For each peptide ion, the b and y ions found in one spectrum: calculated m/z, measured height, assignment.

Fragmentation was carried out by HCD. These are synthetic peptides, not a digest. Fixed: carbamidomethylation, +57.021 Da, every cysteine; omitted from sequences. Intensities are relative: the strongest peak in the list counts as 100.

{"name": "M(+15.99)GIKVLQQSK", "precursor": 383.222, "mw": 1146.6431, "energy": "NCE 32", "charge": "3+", "moz": [147.113,205.064,234.145,302.177,318.148,415.758,490.262,500.811,545.312,603.346,658.396,702.414,830.509], "y": [99.2,13.8,89.9,10.3,32.8,41.2,64.2,9.1,13.5,100.0,6.1,63.3,16.0], "ion": ["y1","b2","y2","y5^2","b3","y7^2","y4","y9^2","b5","y5","b6","y6","y7"]}

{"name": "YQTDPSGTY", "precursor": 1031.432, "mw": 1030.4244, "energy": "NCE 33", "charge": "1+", "moz": [182.081,283.129,292.129,340.150,393.177,427.182,508.204,524.235,639.262,740.310,749.310,850.358], "y": [7.1,4.5,35.2,6.3,5.1,5.5,9.6,100.0,6.7,2.9,4.0,6.7], "ion": ["y1","y2","b2","y3","b3","y4","b4","y5","y6","y7","b7","b8"]}

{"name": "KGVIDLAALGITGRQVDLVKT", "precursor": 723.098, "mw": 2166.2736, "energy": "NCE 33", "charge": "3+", "moz": [120.066,186.124,248.160,285.192,347.229,349.216,384.734,398.276,441.276,460.313,469.787,513.303,526.329,558.822,575.340,576.853,615.364,626.387,643.875,674.408,683.414,697.424,700.417,735.936,747.444,768.461,771.454,796.978,802.467,827.996,854.491,881.545,885.510,911.033,938.567,942.052,958.568,960.568,991.586,1015.589,1020.097,1024.615,1051.651,1116.637,1152.699,1286.743], "y": [3.6,7.2,100.0,18.4,8.8,1.3,1.8,20.1,2.1,10.5,2.9,17.5,0.7,0.7,2.7,2.2,0.5,10.1,2.1,0.6,3.7,13.0,1.7,2.9,5.2,17.5,6.4,7.4,0.5,5.4,70.8,10.2,8.6,57.8,9.2,6.4,0.5,49.6,2.0,1.7,8.9,0.7,2.3,2.8,3.1,1.4], "ion": ["y1","b2","y2","b3","y3","b7^2","b8^2","b4","b9^2","y4","b10^2","b5","b11^2","y10^2","y5","b12^2","y11^2","b6","y12^2","y6","b14^2","b7","y13^2","y14^2","b15^2","b8","y15^2","b16^2","y7","y16^2","b17^2","b9","y17^2","b18^2","b10","y18^2","y8","b19^2","y19^2","y9","y20^2","b20^2","b11","y10","b12","y12"]}

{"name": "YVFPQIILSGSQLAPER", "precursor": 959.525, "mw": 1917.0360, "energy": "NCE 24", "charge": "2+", "moz": [175.119,263.139,401.214,410.207,472.251,507.260,585.336,635.319,713.394,748.403,754.925,800.426,828.459,857.448,861.487,944.480,974.571,1057.564,1061.603,1118.625,1170.648,1205.656,1283.732,1411.790,1446.799,1508.843,1517.836], "y": [2.9,12.6,56.2,9.5,16.8,0.6,5.3,3.4,2.8,14.0,100.0,4.8,53.9,15.5,11.9,23.6,11.4,20.1,5.5,1.7,20.2,0.6,5.3,0.9,4.7,12.0,13.7], "ion": ["y1","b2","y3","b3","y4","b4","y5","b5","y6","b6","y14^2","y7","y15^2","y8","b7","y9","b8","y10","b9","b10","y11","b11","y12","y13","b13","y14","b14"]}

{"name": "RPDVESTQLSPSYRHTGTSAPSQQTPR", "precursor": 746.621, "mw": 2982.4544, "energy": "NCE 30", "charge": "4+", "moz": [254.161,272.172,369.188,373.219,407.214,442.733,457.222,468.257,501.278,513.764,557.280,597.299,624.310,629.337,684.331,684.337,716.369,785.379,796.395,813.421,843.919,877.434,884.458,887.435,913.437,927.958,935.961,971.490,979.477,1026.521,1036.019,1072.538,1086.027,1100.049,1113.553,1129.560,1367.666], "y": [4.4,4.2,4.8,3.1,38.6,2.4,8.8,6.2,6.8,4.9,5.2,13.8,4.9,7.4,17.5,17.5,13.4,15.1,4.0,54.7,2.6,3.6,7.0,6.7,49.3,11.5,100.0,10.8,58.9,9.7,21.2,13.5,10.7,3.3,9.5,2.3,2.5], "ion": ["b2","y2","b3","y3","y7^2","y8^2","b8^2","b4","y4","b9^2","b10^2","b5","y17^3","y5","b6","y13^2","y6","b7","y22^3","y7","y15^2","b15^2","y8","y16^2","b8","b16^2","y17^2","y9","y18^2","b9","y19^2","y10","b20^2","y20^2","b10","y11","y13"]}